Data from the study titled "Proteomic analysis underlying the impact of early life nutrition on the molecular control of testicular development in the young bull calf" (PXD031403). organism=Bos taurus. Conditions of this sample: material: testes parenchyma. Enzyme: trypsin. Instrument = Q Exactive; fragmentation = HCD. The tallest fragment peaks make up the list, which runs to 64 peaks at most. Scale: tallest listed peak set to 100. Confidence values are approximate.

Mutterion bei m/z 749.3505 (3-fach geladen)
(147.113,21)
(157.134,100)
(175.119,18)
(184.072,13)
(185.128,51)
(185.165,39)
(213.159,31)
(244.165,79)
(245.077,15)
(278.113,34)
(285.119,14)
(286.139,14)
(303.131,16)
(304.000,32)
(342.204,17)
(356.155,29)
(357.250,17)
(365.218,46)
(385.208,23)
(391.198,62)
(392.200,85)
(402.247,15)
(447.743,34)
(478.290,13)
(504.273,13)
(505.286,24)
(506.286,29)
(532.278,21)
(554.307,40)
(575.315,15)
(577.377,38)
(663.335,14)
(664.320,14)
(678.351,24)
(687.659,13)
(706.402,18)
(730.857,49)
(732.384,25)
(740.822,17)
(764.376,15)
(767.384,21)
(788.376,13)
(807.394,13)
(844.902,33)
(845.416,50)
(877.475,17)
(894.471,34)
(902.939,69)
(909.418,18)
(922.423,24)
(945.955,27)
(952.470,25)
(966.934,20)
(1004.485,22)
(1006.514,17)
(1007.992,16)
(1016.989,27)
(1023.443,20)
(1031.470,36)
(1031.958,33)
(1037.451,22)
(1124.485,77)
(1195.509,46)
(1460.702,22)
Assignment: AIEDEGGNPDEIEITSEGN(deam)KK
How sure: 70%
Competing matches: something unlisted (30%)
Fragment ions:
147.113 y1
157.134 a2
185.128 b2
663.335 y6
730.857 y13^2+
764.376 y7
807.394 y15-H2O^2+
844.902 y16^2+
877.475 y8
909.418 y17^2+
966.934 y18^2+
1006.514 y9
1031.470 y19^2+
1460.702 y13